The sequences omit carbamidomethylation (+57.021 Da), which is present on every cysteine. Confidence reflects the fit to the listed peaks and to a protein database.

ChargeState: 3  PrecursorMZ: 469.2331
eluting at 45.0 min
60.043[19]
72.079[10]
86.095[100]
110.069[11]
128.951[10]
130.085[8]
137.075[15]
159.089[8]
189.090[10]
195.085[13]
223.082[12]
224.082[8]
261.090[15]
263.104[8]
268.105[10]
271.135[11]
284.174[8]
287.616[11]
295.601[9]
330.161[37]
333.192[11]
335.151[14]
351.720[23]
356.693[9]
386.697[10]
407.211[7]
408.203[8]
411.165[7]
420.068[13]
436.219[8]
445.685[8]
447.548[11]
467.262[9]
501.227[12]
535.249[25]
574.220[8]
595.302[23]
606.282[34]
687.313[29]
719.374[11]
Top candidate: SEGHYIIASDWK, 99%
PTMs: none | Elemental formula: C64H92N16O20 | Share of listed intensity explained: 51% | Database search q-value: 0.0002 | Neutral mass: 1404.677 Da
Marked peaks: L/I immonium at 86.095, H immonium at 110.069, y1-NH3 at 130.085, a2 at 189.090, b5^2 at 287.616, y2 at 333.192, b6-H2O^2 at 335.151, b4 at 411.165, b8^2 at 436.219, y4 at 535.249, b5 at 574.220, y10^2 at 595.302, y5 at 606.282, b6 at 687.313, y6 at 719.374

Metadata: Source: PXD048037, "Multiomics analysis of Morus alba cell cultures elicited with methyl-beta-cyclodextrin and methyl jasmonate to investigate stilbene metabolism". Source organism: Morus alba. The sample: material: suspension culture cells; extract: total protein, phenol extraction, tryptic digest; time: 72 h. Cleavage enzyme: trypsin. The mass spectrometer used was 6550 iFunnel Q-TOF LC/MS, with CID as the fragmentation method.